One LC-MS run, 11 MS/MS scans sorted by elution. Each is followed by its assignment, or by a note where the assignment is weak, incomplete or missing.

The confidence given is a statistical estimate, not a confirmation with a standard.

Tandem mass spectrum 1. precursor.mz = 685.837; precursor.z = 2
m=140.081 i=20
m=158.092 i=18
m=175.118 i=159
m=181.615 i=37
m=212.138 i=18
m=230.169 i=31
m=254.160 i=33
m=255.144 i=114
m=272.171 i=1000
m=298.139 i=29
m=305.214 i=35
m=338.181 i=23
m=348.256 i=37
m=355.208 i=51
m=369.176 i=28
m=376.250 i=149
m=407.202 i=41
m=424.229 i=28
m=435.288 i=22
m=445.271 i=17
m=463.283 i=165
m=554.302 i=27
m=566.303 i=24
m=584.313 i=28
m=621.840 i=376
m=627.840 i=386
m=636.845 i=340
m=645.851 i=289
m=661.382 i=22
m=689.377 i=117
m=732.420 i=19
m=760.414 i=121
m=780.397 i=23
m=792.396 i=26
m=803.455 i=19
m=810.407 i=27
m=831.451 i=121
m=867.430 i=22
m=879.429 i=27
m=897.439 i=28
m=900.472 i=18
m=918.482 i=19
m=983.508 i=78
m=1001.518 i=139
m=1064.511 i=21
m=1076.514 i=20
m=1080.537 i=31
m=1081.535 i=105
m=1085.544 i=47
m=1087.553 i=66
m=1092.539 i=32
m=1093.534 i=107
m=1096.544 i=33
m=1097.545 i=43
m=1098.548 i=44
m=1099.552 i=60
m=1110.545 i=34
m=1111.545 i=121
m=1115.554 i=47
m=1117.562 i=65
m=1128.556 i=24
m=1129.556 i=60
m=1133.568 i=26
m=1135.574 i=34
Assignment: [+304.2071]-ASPEAAST[+79.9663]PR, 99%
Intensity explained: 54%
Interpreted peaks: 158.092 [y1-17], 175.118 [y1], 254.160 [y2-18], 255.144 [y2-17], 272.171 [y2], 298.139 [PEA internal], 305.214 [intact tag], 348.256 [a1], 355.208 [y3-98], 369.176 [PEAA internal], 376.250 [b1], 435.288 [a2], 445.271 [b2-18], 463.283 [b2], 584.313 [y6-98], 636.845 [precursor-98^2+], 661.382 [a4], 689.377 [b4], 732.420 [a5], 760.414 [b5], 803.455 [a6], 810.407 [y8-98], 831.451 [b6], 897.439 [y9-98], 900.472 [b7-18], 918.482 [b7], 1001.518 [b8-98]

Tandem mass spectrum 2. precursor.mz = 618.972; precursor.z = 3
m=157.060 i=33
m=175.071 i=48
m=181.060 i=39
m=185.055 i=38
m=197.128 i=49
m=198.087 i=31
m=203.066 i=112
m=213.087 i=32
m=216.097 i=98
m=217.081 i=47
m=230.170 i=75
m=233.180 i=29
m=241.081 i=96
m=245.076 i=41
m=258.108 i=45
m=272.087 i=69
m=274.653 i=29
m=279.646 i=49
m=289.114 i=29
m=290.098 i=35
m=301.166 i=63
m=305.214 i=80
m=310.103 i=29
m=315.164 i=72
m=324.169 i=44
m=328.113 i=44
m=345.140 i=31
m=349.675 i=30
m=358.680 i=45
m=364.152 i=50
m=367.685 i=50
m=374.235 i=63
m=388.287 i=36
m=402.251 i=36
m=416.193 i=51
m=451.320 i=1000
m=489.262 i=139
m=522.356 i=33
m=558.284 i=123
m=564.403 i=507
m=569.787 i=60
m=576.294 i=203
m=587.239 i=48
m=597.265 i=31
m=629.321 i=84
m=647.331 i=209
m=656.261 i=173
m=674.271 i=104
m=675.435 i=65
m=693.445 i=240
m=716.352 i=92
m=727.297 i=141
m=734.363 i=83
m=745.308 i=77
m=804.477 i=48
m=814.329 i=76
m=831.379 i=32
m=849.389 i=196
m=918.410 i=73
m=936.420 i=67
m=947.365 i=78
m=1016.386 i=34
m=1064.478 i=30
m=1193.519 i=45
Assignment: [+304.2071]-S[+79.9663]DSASDSQEIK[+304.2071], 99%
Intensity explained: 72%
Interpreted peaks: 175.071 [DS-28 internal], 185.055 [DS-18 internal], 198.087 [SQ-18 internal], 203.066 [DS internal], 216.097 [SQ internal], 258.108 [QE internal], 272.087 [SDS-18 internal], 290.098 [SDS internal], 305.214 [intact tag], 345.140 [SQE internal], 402.251 [y4-18^2+], 451.320 [y1], 489.262 [b2-98], 564.403 [y2], 576.294 [b3-98], 587.239 [b2], 647.331 [b4-98], 656.261 [b3-18], 674.271 [b3], 675.435 [y3-18], 693.445 [y3], 727.297 [b4-18], 734.363 [b5-98], 745.308 [b4], 804.477 [y4-17], 814.329 [b5-18], 849.389 [b6-98], 936.420 [b7-98], 947.365 [b6], 1016.386 [b7-18], 1064.478 [b8-98], 1193.519 [b9-98]

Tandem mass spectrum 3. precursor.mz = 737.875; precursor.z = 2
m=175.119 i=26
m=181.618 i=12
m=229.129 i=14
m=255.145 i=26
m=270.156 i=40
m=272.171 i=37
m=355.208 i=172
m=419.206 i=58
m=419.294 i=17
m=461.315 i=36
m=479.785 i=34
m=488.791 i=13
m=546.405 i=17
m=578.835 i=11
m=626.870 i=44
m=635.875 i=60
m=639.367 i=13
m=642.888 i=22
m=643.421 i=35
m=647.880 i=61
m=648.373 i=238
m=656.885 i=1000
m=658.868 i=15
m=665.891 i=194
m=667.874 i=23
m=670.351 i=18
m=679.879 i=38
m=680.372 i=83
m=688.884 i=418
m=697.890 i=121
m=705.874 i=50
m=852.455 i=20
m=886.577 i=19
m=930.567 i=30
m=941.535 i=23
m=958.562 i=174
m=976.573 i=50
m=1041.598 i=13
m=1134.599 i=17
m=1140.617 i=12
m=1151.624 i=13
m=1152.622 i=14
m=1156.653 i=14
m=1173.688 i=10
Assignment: [+304.2071]-RISLS[+79.9663]DM[+15.9949]PR, 55% / [+304.2071]-RIS[+79.9663]LSDM[+15.9949]PR, 45%
The site of the modification is ambiguous.
Interpreted peaks (best match): 175.119 [y1], 255.145 [y2-17], 272.171 [y2], 355.208 [y3-64], 419.206 [y3], 461.315 [b1], 479.785 [b6-98^2+], 546.405 [a2], 643.421 [b3-18], 688.884 [precursor-98^2+], 705.874 [precursor-64^2+], 958.562 [b6-98]

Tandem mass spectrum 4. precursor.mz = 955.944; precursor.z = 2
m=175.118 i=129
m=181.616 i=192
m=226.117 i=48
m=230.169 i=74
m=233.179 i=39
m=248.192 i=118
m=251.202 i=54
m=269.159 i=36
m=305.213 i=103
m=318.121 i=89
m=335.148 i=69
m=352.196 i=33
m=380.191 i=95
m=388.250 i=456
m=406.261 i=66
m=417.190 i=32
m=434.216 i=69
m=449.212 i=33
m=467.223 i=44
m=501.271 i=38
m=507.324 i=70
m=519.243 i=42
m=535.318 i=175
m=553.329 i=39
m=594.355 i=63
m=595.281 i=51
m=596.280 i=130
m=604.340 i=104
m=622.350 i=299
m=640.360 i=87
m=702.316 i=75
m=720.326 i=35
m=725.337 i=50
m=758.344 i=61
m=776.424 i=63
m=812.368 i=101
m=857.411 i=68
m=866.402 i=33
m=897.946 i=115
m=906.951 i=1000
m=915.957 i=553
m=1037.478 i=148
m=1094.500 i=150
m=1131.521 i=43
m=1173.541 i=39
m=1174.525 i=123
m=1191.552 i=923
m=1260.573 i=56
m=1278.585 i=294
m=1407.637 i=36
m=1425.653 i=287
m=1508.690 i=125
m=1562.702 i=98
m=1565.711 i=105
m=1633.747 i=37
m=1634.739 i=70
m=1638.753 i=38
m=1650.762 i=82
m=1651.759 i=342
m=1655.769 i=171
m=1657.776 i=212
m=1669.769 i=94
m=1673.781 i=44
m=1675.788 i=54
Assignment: [+304.2071]-T[+79.9663]FSPGPQSQYVC[+57.0215]R, 95% / [+304.2071]-TFS[+79.9663]PGPQSQYVC[+57.0215]R, 5%
The site of the modification is ambiguous.
Intensity explained: 55%
Interpreted peaks (best match): 175.118 [y1], 226.117 [PQ internal], 305.213 [intact tag], 318.121 [y2-17], 335.148 [y2], 380.191 [PGPQ internal], 417.190 [y3-17], 434.216 [y3], 467.223 [PGPQS internal], 519.243 [y8^2+], 535.318 [b2-98], 595.281 [PGPQSQ internal], 596.280 [y10^2+], 622.350 [b3-98], 702.316 [b3-18], 720.326 [b3], 725.337 [y5], 776.424 [b5-98], 812.368 [y6], 906.951 [precursor-98^2+], 1037.478 [y8], 1094.500 [y9], 1173.541 [y10-18], 1174.525 [y10-17], 1191.552 [y10], 1260.573 [y11-18], 1278.585 [y11], 1407.637 [y12-18], 1425.653 [y12]

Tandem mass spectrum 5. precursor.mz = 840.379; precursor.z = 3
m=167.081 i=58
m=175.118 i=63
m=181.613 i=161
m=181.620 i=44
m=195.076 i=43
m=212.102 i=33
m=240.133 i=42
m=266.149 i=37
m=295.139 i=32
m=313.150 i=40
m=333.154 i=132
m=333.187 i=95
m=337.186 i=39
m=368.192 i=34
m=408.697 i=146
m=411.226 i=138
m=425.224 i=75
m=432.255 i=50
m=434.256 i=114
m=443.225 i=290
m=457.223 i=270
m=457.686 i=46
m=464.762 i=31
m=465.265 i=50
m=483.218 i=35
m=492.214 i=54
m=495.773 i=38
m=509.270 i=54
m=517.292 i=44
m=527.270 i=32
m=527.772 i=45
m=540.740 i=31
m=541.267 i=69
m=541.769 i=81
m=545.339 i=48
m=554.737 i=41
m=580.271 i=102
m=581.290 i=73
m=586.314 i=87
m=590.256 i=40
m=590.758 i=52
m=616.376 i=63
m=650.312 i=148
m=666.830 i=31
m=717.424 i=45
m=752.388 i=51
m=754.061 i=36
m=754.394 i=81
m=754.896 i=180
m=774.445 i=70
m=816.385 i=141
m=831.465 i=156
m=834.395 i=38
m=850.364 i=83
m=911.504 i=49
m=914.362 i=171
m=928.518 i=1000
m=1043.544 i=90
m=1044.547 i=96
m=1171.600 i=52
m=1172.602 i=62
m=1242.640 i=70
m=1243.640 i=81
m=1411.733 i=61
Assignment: [+304.2071]-EM[+15.9949]S[+79.9663]PS[+79.9663]PPAAQDPGGTALVSAR, 99%
Intensity explained: 52%
Interpreted peaks: 175.118 [y1], 212.102 [PGG internal], 240.133 [PAA internal], 266.149 [PPA internal], 313.150 [PGGT internal], 333.187 [y3], 337.186 [PPAA internal], 368.192 [PAAQ internal], 432.255 [y4], 434.256 [b1], 464.762 [y10^2+], 483.218 [PAAQD internal], 517.292 [b2-64], 545.339 [y5], 580.271 [PPAAQD internal], 581.290 [b2], 616.376 [y6], 650.312 [b3-98], 717.424 [y7], 754.394 [y16^2+], 774.445 [y8], 831.465 [y9], 914.362 [b5-98], 928.518 [y10], 1043.544 [y11], 1044.547 [y11 M+1], 1171.600 [y12], 1172.602 [y12 M+1], 1242.640 [y13], 1243.640 [y13 M+1]

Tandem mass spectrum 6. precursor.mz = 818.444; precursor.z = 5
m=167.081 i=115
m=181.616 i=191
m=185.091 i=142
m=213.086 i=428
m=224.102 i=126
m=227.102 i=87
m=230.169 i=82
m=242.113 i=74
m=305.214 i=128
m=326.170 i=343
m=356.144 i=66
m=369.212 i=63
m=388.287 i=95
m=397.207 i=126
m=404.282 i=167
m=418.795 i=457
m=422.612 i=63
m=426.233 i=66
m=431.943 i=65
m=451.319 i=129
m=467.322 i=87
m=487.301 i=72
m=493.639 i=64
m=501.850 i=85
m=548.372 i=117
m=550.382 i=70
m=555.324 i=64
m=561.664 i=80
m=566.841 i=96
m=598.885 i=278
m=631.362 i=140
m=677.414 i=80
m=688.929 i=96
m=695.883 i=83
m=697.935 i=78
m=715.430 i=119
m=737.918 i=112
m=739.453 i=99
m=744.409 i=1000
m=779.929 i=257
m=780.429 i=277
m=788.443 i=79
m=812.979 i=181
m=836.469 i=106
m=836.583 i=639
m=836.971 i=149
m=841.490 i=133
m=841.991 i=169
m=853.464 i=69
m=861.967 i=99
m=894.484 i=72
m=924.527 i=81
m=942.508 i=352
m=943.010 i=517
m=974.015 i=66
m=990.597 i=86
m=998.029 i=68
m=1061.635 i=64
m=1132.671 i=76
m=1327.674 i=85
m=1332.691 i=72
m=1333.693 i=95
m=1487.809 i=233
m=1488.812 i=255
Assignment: [+304.2071]-VK[+304.2071]PPPS[+79.9663]PTTEGPSLQPDLAPEEAAGTQRPK[+304.2071], 98%
Intensity explained: 82%
Interpreted peaks: 167.081 [PS-18 internal], 185.091 [PS internal], 213.086 [PD internal], 224.102 [GPS-18 internal], 227.102 [PE internal], 242.113 [GPS internal], 305.214 [intact tag], 326.170 [PDL internal], 356.144 [PEE internal], 397.207 [PDLA internal], 404.282 [b1], 418.795 [b2^2+], 426.233 [PSLQ internal], 451.319 [y1], 467.322 [b3^2+], 548.372 [y2], 566.841 [y8^2+], 598.885 [b6-98^2+], 631.362 [y9^2+], 695.883 [y10^2+], 697.935 [b8-98^2+], 737.918 [b8-18^2+], 744.409 [y11^2+], 779.929 [y12^2+], 780.429 [y12^2+ M+1], 788.443 [b9-18^2+], 812.979 [b10-98^2+], 836.469 [y13^2+], 836.583 [b2], 836.971 [y13^2+ M+1], 841.490 [b11-98^2+], 841.991 [b11-98^2+ M+1], 861.967 [b10^2+], 942.508 [y15^2+], 943.010 [y15^2+ M+1], 974.015 [b13-17^2+], 990.597 [y6], 998.029 [y16-17^2+], 1061.635 [y7], 1132.671 [y8], 1487.809 [y11], 1488.812 [y11 M+1]

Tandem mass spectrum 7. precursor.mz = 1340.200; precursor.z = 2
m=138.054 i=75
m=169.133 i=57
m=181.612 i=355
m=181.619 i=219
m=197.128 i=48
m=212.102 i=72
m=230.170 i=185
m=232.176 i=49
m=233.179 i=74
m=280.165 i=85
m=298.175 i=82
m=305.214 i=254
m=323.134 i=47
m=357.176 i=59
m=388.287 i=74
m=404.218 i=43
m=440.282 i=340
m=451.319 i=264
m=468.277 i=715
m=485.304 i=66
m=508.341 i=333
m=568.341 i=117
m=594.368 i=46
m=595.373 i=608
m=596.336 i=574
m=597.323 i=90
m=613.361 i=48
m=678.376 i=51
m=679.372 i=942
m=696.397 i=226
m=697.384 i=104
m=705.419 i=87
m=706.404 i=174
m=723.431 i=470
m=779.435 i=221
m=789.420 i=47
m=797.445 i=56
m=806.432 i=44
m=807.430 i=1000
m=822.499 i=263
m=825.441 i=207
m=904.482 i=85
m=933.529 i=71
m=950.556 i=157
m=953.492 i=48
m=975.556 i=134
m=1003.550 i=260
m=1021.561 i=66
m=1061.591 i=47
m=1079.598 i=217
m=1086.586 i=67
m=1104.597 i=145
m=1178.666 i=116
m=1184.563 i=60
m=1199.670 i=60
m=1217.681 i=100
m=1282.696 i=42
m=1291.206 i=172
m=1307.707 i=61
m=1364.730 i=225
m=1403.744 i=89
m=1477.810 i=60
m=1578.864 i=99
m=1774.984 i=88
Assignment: [+304.2071]-YQT[+79.9663]QPVTLGEVEQVQSGK[+304.2071], 95% / [+304.2071]-YQTQPVT[+79.9663]LGEVEQVQSGK[+304.2071], 5%
The site of the modification is ambiguous.
Intensity explained: 76%
Interpreted peaks (best match): 169.133 [PV-28 internal], 197.128 [PV internal], 280.165 [PVT-18 internal], 298.175 [PVT internal], 305.214 [intact tag], 357.176 [VEQ internal], 440.282 [a1], 451.319 [y1], 468.277 [b1], 508.341 [y2], 568.341 [a2], 595.373 [y3], 596.336 [b2], 597.323 [PVTLGE internal], 679.372 [b3-98], 705.419 [y4-18], 706.404 [y4-17], 723.431 [y4], 807.430 [b4-98], 822.499 [y5], 904.482 [b5-98], 933.529 [y6-17], 950.556 [y6], 1003.550 [b6-98], 1061.591 [y7-18], 1079.598 [y7], 1104.597 [b7-98], 1178.666 [y8], 1184.563 [b7-18], 1217.681 [b8-98], 1291.206 [precursor-98^2+], 1307.707 [y9], 1364.730 [y10], 1403.744 [b10-98], 1477.810 [y11], 1578.864 [y12], 1774.984 [y14]

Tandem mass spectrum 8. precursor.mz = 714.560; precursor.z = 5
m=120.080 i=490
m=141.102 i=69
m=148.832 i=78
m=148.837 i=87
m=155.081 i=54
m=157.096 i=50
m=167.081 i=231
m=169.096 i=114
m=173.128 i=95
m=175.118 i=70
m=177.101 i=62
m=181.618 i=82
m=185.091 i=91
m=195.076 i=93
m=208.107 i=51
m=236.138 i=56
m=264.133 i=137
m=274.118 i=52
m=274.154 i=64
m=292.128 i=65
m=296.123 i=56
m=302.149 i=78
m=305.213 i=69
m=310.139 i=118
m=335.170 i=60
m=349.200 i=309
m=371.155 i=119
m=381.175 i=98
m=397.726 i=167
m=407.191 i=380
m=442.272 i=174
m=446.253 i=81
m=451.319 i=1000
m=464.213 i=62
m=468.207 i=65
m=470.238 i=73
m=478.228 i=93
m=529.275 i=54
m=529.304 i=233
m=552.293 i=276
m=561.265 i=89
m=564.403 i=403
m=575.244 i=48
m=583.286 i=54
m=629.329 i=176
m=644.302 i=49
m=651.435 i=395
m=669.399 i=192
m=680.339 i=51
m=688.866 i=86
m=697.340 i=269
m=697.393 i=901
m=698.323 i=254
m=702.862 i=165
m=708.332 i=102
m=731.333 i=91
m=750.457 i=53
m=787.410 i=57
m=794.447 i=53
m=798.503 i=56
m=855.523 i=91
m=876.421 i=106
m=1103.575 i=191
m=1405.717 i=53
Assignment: [+304.2071]-HSPAPPPDPGFPAPS[+79.9663]PPPADSPSEGFSLK[+304.2071], 50% / [+304.2071]-HSPAPPPDPGFPAPSPPPADS[+79.9663]PSEGFSLK[+304.2071], 30% / [+304.2071]-HSPAPPPDPGFPAPSPPPADSPS[+79.9663]EGFSLK[+304.2071], 5%
The site of the modification is ambiguous.
Interpreted peaks (best match): 120.080 [imm(F)], 141.102 [PA-28 internal], 155.081 [PG internal], 157.096 [SP-28 internal], 167.081 [SP-18 internal], 169.096 [PA internal], 185.091 [SP internal], 274.118 [GFS-18 internal], 292.128 [GFS internal], 302.149 [PGF internal], 305.213 [intact tag], 310.139 [PPD internal], 349.200 [b4^2+], 371.155 [PADS internal], 381.175 [PPAD internal], 397.726 [b5^2+], 407.191 [PPPD internal], 442.272 [b1], 446.253 [b6^2+], 451.319 [y1], 464.213 [PPDPG internal], 468.207 [PPADS internal], 470.238 [PGFPA internal], 478.228 [PPPAD internal], 529.304 [b2], 552.293 [b8^2+], 561.265 [PPPDPG internal], 564.403 [y2], 629.329 [b10^2+], 651.435 [y3], 669.399 [a4], 697.393 [b4], 702.862 [b11^2+], 794.447 [b5], 798.503 [y4], 855.523 [y5], 1103.575 [b8]

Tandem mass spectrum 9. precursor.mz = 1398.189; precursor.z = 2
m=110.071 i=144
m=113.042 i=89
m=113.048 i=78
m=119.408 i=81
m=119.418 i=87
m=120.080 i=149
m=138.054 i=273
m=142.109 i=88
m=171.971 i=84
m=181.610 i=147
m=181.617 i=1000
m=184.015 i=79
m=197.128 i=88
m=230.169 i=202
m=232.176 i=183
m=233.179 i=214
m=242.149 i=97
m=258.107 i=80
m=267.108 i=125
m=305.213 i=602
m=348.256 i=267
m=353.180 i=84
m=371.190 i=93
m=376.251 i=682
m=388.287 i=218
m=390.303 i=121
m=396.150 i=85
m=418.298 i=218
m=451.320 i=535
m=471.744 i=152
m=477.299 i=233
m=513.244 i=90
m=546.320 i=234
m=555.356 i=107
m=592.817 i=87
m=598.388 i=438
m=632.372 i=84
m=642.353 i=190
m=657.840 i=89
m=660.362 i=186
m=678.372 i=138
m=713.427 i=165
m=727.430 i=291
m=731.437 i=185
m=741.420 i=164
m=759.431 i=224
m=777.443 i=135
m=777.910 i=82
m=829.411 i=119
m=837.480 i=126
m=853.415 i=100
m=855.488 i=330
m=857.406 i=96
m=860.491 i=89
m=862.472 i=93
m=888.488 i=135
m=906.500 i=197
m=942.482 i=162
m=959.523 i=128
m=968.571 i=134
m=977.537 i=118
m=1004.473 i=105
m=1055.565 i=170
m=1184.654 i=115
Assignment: [+304.2071]-ATS[+79.9663]NVFAM[+15.9949]FDQSQIQEFK[+304.2071], 99%
Intensity explained: 45%
Interpreted peaks: 120.080 [imm(F)], 305.213 [intact tag], 348.256 [a1], 353.180 [IQE-18 internal], 371.190 [IQE internal], 376.251 [b1], 451.320 [y1], 477.299 [b2], 546.320 [b3-98], 598.388 [y2], 660.362 [b4-98], 727.430 [y3], 759.431 [b5-98], 829.411 [a5], 837.480 [y4-18], 855.488 [y4], 857.406 [b5], 906.500 [b6-98], 968.571 [y5], 977.537 [b7-98], 1004.473 [b6]

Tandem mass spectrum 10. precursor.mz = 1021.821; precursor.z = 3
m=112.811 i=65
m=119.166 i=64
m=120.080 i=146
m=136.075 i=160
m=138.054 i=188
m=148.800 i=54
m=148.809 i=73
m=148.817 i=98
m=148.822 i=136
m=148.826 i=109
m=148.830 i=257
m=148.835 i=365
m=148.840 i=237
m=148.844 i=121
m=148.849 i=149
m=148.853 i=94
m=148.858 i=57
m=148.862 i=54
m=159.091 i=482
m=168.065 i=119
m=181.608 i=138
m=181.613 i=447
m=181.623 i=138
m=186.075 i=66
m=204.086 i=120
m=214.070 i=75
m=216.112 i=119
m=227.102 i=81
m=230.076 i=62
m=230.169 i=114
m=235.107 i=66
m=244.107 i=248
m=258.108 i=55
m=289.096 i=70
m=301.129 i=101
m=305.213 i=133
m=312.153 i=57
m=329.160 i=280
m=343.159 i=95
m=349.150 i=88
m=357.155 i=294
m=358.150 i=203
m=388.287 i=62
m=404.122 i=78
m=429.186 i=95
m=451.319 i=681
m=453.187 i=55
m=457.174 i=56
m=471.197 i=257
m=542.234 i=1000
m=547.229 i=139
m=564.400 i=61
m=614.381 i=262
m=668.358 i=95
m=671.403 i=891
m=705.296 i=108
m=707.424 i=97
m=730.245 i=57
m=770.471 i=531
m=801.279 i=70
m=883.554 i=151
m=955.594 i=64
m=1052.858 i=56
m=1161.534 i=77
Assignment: [+42.0106]-AGWNAYIDNLMADGTC[+57.0215]QDAAIVGYK[+304.2071], 90%
Intensity explained: 60%
Interpreted peaks: 136.075 [imm(Y)], 159.091 [imm(W)], 216.112 [GW-28 internal], 230.076 [DN internal], 235.107 [AY internal], 244.107 [GW internal], 258.108 [DAA internal], 289.096 [C[+57.0215]Q internal], 301.129 [WN internal], 305.213 [intact tag], 329.160 [a3], 343.159 [IDN internal], 349.150 [NAY internal], 357.155 [b3], 358.150 [GWN internal], 404.122 [C[+57.0215]QD internal], 429.186 [GWNA internal], 451.319 [y1], 453.187 [b4-18], 471.197 [b4], 542.234 [b5], 614.381 [y2], 671.403 [y3], 705.296 [b6], 770.471 [y4], 883.554 [y5]

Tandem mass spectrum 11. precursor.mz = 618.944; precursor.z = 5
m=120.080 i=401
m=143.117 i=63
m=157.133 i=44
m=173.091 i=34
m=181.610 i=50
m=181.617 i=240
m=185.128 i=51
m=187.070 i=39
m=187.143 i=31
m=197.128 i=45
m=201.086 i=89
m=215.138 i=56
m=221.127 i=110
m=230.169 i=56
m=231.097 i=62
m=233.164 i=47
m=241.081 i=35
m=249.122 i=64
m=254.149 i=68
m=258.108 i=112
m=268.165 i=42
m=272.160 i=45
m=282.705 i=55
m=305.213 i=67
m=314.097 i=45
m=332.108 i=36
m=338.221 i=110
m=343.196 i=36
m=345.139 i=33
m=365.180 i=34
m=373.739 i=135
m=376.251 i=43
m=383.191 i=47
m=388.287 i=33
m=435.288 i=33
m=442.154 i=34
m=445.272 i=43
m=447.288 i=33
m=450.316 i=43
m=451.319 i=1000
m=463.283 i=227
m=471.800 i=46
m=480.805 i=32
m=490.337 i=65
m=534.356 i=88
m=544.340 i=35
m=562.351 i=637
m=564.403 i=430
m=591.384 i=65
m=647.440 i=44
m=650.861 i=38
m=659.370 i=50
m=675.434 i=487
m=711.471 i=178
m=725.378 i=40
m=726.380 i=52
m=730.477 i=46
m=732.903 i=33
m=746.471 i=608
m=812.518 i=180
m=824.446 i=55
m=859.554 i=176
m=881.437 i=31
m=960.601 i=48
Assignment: [+304.2071]-GTVLALTENNFDDTIAEGITFIK[+304.2071], 90%
Intensity explained: 78%
Interpreted peaks: 120.080 [imm(F)], 157.133 [LA-28 internal], 173.091 [AE-28 internal], 185.128 [LA internal], 187.070 [EG internal], 187.143 [LT-28 internal], 197.128 [LT-18 internal], 201.086 [AE internal], 215.138 [LT internal], 221.127 [TF-28 internal], 231.097 [TE internal], 249.122 [TF internal], 254.149 [GIT-18 internal], 258.108 [AEG internal], 272.160 [GIT internal], 282.705 [y2^2+], 305.213 [intact tag], 314.097 [DDT-18 internal], 332.108 [DDT internal], 345.139 [TEN internal], 435.288 [a2], 445.272 [b2-18], 451.319 [y1], 463.283 [b2], 534.356 [a3], 544.340 [b3-18], 562.351 [b3], 564.403 [y2], 647.440 [a4], 675.434 [b4], 711.471 [y3], 746.471 [b5], 812.518 [y4], 859.554 [b6], 960.601 [b7]

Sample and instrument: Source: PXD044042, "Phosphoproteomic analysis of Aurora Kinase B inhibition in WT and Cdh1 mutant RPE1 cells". The sample material stems from Homo sapiens. Conditions of this sample: strain: RPE1; material: cells; tmt mix: wild type and Cdh1 mutant, barasertib and untreated. Digestion was done with trypsin. Run on Orbitrap Eclipse, fragmented with HCD.